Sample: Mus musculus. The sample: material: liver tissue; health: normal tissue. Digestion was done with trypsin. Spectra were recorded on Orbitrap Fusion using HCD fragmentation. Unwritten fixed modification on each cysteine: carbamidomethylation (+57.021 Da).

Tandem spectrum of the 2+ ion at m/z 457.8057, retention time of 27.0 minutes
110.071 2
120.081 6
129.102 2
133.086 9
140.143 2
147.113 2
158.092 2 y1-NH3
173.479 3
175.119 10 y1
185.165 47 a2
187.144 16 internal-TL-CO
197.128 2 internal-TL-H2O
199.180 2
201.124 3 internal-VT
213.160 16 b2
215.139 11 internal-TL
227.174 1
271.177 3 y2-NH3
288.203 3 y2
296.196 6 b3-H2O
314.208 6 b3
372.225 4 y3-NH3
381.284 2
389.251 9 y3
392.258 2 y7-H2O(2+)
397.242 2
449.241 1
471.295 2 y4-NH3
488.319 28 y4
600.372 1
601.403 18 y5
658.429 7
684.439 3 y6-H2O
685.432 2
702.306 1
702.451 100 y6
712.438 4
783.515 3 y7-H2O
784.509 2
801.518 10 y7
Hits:
1. LVTLVTLR, probability 99%
Formula: C42H79N11O11
Bond coverage: 7 of 7
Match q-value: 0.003
Protein: Indolethylamine N-methyltransferase (Inmt, P40936)
Specificity: one end was not made by the enzyme
Order not shown by the fragments: none